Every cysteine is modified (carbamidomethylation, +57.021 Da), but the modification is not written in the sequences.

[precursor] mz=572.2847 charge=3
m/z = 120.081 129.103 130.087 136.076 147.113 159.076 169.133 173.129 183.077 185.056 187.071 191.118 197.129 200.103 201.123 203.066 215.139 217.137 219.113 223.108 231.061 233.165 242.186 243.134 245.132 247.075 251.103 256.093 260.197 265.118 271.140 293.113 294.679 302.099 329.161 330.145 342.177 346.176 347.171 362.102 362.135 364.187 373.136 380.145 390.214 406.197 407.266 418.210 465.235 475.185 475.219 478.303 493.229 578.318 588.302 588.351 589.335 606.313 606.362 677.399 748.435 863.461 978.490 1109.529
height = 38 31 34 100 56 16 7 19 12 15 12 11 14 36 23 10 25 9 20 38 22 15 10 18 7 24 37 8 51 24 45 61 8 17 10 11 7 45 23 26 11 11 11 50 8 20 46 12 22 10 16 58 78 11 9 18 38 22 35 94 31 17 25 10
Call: LSYEIMDDAAQAFLK
How sure: 99%
Alternatives: -
PTMs: none
Theoretical neutral mass: 1713.8284 Da
Error: +2.3 ppm
Order taken from the database: L1-S2
What each peak is: 120.08 = F immonium | 129.10 = y1-H2O | 130.09 = y1-NH3 | 136.08 = Y immonium | 147.11 = y1 | 159.08 = int. DA-CO | 173.13 = a2 | 187.07 = int. DA | 191.12 = int. AF-CO | 200.10 = int. AQ | 201.12 = b2 | 203.07 = int. DD-CO | 215.14 = int. EI-CO | 217.14 = int. IM-CO | 219.11 = int. AF | 223.11 = int. SY-CO | 231.06 = int. DD | 242.19 = y2-H2O | 243.13 = int. EI | 245.13 = int. IM | 247.08 = int. MD | 251.10 = int. SY | 260.20 = y2 | 265.12 = int. YE-CO | 271.14 = int. AAQ | 293.11 = int. YE | 302.10 = int. DDA | 342.18 = int. AAQA | 346.18 = b3-H2O | 347.17 = int. QAF | 362.10 = int. MDD | 362.14 = int. SYE-H2O | 364.19 = b3 | 373.14 = int. DDAA | 380.15 = int. SYE | 406.20 = int. YEI | 407.27 = y3 | 418.21 = int. AQAF | 465.24 = a4 | 475.19 = int. IMDD | 475.22 = b4-H2O | 478.30 = y4 | 493.23 = b4 | 578.32 = a5 | 588.30 = b5-H2O | 589.34 = y5-NH3 | 606.31 = b5 | 606.36 = y5 | 677.40 = y6 | 748.44 = y7 | 863.46 = y8 | 978.49 = y9 | 1109.53 = y10

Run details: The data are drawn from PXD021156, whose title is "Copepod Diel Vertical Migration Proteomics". Sample details: organism: Pleuromamma xiphias; material: whole body (single copepod); setting: open ocean, subtropical Atlantic, plankton tow. The proteins underwent trypsin digestion. Mass spectrometer: Q Exactive. Fragmentation method: HCD.